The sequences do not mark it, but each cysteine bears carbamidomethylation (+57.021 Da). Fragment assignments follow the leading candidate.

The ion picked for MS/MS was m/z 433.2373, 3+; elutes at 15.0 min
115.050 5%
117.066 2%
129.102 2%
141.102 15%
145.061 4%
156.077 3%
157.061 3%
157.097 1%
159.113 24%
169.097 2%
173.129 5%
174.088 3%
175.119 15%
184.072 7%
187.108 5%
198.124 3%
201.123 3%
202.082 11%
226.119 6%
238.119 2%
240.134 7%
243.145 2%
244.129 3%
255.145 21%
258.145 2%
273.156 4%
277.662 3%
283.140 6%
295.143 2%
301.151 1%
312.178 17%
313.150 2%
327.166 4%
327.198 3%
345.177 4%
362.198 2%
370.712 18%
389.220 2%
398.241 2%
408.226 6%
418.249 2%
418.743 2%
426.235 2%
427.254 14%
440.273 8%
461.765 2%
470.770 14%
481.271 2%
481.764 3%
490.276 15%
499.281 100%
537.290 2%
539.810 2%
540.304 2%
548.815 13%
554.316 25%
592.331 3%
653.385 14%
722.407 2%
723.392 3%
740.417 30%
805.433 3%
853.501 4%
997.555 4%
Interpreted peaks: 175.12 [y1], 312.18 [y2], 440.27 [y3], 554.32 [y4], 277.66 [y4 2+], 653.39 [y5], 327.20 [y5 2+], 740.42 [y6], 370.71 [y6 2+], 853.50 [y7], 427.25 [y7 2+], 470.77 [y8 2+], 997.56 [y9], 499.28 [y9 2+], 548.82 [y10 2+], 592.33 [y11 2+], 115.05 [b2], 202.08 [b3], 301.15 [b4], 537.29 [y4-NH3], 722.41 [y6-H2O], 723.39 [y6-NH3], 362.20 [y6-NH3 2+], 418.25 [y7-H2O 2+], 418.74 [y7-NH3 2+], 461.77 [y8-H2O 2+], 490.28 [y9-H2O 2+], 539.81 [y10-H2O 2+], 540.30 [y10-NH3 2+], 184.07 [b3-H2O], 283.14 [b4-H2O], 174.09 [a3], 273.16 [a4], 117.07 [internal GS-CO], 129.10 [internal VG-CO], 145.06 [internal GS], 157.10 [internal VG], 159.11 [internal SV-CO], 169.10 [internal SV-H2O], 173.13 [internal SL-CO], 187.11 [internal SV], 201.12 [internal SL], 226.12 [internal GSV-H2O], 240.13 [internal GSL-H2O], 243.15 [internal NK], 244.13 [internal GSV], 258.15 [internal GSL], 345.18 [internal GSLS]
Match: GGSVGSLSVNKHR
Conf.: 99%
Not ruled out: none
Precursor mass error: +0.2 ppm
Explained intensity: 85%
Neutral mass: 1296.690 Da

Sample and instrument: The sample: run type: standard. Fragmentation mode: HCD. Origin: chemical peptide synthesis.